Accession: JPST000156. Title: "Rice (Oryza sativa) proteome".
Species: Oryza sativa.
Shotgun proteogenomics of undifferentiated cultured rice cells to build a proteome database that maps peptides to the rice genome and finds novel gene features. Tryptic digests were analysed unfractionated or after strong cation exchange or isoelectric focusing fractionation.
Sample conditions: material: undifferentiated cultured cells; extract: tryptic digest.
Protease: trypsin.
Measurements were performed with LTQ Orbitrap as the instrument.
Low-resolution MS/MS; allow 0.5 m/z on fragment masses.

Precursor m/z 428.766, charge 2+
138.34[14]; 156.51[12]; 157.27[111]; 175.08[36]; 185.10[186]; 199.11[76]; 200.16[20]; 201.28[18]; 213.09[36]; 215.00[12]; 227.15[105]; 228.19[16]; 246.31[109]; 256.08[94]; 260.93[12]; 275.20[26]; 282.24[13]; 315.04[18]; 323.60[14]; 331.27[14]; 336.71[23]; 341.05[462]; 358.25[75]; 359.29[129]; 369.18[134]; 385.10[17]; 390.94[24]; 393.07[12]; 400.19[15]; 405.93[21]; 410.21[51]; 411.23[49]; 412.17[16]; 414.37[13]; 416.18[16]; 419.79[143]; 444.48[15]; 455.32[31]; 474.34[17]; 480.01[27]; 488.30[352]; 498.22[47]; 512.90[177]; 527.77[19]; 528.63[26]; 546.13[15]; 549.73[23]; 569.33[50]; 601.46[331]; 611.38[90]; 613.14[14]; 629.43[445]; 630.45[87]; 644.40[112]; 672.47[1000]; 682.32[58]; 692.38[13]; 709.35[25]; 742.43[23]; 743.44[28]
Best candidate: ALALELAR
Certainty: 99%
Calculated monoisotopic mass: 855.5178 Da
Intensity explained: 64%
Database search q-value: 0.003
Neutral mass: 855.517 Da
Peak annotations:
157.27  a2
175.08  y1
185.10  b2
246.31  y2
256.08  b3
336.71  y6²⁺
341.05  y3-H2O
359.29  y3
369.18  b4
419.79  prec-H2O²⁺
488.30  y4
498.22  b5
601.46  y5
611.38  b6
672.47  y6
682.32  b7